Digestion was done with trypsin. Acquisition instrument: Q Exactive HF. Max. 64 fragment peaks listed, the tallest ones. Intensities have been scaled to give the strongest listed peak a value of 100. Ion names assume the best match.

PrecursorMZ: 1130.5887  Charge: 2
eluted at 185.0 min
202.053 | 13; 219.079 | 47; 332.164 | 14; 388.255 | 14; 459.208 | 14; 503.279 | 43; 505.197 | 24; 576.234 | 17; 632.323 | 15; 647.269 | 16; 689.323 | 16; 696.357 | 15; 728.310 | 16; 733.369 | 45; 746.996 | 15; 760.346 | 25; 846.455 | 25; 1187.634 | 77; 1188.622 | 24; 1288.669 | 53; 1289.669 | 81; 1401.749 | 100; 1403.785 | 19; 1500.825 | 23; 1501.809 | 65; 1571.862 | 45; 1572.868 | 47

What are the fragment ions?
| m/z | ion |
|---|---|
| 388.255 | y4 |
| 503.279 | y5 |
| 632.323 | y6 |
| 733.369 | y7 |
| 846.455 | y8 |
| 1187.634 | y12 |
| 1288.669 | y13 |
| 1401.749 | y14 |
| 1500.825 | y15 |
| 1571.862 | y16 |
| 219.079 | b2 |
| 332.164 | b3 |
| 576.234 | b5 |
| 689.323 | b6 |
| 760.346 | b7 |
| 696.357 | b7-CH4SO |
| 459.208 | int(ITED) |
| 505.197 | int(M(ox)LED) |
| 1289.669 | y13 isotope |
| 1572.868 | y16 isotope |

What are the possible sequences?
AM(ox)LEDIAVLTGGQVITEDAGLK
Assignment confidence: 0.99

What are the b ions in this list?
b2, b3, b5, b6 and b7.

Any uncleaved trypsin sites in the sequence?
Count: 0.

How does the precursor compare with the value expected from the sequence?
The calculated value is m/z 1130.5907, and the resulting error is -1.8 ppm.